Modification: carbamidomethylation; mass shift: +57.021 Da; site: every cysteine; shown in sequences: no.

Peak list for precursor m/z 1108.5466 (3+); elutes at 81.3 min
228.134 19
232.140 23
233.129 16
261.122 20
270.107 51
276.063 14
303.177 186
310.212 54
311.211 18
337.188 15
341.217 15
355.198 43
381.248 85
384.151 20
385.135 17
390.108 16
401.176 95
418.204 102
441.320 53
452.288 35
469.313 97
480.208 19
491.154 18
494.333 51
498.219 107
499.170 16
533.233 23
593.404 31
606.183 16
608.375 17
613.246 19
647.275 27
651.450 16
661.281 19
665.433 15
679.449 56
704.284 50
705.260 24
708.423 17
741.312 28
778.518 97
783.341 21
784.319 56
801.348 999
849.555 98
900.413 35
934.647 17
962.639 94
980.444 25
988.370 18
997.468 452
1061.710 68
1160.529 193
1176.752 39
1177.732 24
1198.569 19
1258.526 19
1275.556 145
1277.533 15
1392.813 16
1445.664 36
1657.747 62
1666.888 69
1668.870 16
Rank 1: KLNIPIVAIVDTNCDPDGIDYPVPGNDDAGR (high, 99%)
Elemental formula: C143H227N39O50S; Calculated mass: 3322.6140 Da; Precursor mass error: +1.2 ppm; Bond coverage: 18 of 30; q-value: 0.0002; Observed mass: 3322.618 Da; Residues the ladder does not order: K1-I4, P5-I6, D11-D15, P16-D17, G18-I19, P24-G25, G30-R31
Fragment assignments:
ion	m/z
int. LN	228.134
y_2	232.140
int. YP-CO	233.129
int. YP	261.122
int. PDG	270.107
int. CD	276.063
y_3	303.177
int. PIV	310.212
int. LNI	341.217
b_7-NH3 2+	381.248
int. PGND	384.151
int. DPDG	385.135
int. NCD	390.108
y_8 2+	401.176
y_4	418.204
a_4	441.320
b_4-NH3	452.288
b_4	469.313
int. DTNC	491.154
int. PIVAI	494.333
int. PDGID	498.219
y_5	533.233
int. PIVAIV	593.404
y_6	647.275
a_6	651.450
int. PDGIDY	661.281
b_6	679.449
b_7	778.518
y_8-H2O	783.341
y_8-NH3	784.319
y_8	801.348
b_8	849.555
y_9	900.413
a_9	934.647
b_9	962.639
y_10-NH3	980.444
y_10	997.468
b_10	1061.710
y_11	1160.529
y_12-NH3	1258.526
y_12	1275.556
y_14	1445.664
y_16	1657.747
b_15	1666.888

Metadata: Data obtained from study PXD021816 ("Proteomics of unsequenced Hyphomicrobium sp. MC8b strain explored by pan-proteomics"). The sample material stems from Hyphomicrobium sp. MC8b. Sample conditions: strain: MC8b; material: cells; medium: mineral minimal medium; time: exponential phase; genome: PRJEB40967. Protease for the digest: trypsin. The experiment used Q Exactive HF as its mass spectrometer.